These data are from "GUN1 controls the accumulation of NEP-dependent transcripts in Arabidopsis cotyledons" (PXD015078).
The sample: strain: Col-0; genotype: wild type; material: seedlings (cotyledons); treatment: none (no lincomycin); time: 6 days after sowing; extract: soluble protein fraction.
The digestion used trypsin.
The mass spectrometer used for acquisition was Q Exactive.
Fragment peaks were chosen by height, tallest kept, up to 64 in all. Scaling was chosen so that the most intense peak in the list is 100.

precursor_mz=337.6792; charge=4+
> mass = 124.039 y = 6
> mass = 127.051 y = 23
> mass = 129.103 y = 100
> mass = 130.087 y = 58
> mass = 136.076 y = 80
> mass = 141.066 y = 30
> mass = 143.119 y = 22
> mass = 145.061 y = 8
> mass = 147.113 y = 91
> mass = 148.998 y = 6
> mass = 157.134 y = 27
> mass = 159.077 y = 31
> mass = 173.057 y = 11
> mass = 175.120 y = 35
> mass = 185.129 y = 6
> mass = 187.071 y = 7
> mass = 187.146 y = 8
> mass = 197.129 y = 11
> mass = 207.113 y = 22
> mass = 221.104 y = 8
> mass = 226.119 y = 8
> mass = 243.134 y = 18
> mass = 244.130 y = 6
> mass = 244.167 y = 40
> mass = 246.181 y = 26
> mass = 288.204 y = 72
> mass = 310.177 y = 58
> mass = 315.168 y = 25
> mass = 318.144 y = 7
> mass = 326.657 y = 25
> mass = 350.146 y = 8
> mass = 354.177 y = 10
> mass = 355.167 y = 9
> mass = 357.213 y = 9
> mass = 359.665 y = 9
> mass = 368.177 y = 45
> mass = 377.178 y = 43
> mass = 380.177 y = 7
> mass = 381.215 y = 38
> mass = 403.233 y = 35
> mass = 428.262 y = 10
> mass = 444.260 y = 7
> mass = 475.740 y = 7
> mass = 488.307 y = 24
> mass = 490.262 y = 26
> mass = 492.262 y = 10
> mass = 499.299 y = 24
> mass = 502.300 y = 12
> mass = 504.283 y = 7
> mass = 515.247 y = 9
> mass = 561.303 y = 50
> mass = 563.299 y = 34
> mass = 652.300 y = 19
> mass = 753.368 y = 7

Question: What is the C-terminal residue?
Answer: Lysine, symbol K.

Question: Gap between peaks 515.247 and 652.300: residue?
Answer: The observed gap, 137.053, agrees with the residue mass of histidine (H), 137.059.

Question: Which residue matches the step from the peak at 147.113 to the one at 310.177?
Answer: Difference 163.064, in line with tyrosine (Y) (residue mass 163.063).

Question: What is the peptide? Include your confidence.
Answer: KDAAEHTLTAYK
Confidence: 99%
Alternative assignments: none close

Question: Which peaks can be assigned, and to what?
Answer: y1-H2O (129.103); y1-NH3 (130.087); Y immonium (136.076); y1 (147.113); b2-H2O (226.119); b2 (244.130); y2 (310.177); b3 (315.168); b6-NH3++ (318.144); b6++ (326.657); b7-H2O++ (368.177); b7++ (377.178); y3 (381.215); b5 (515.247); b6 (652.300)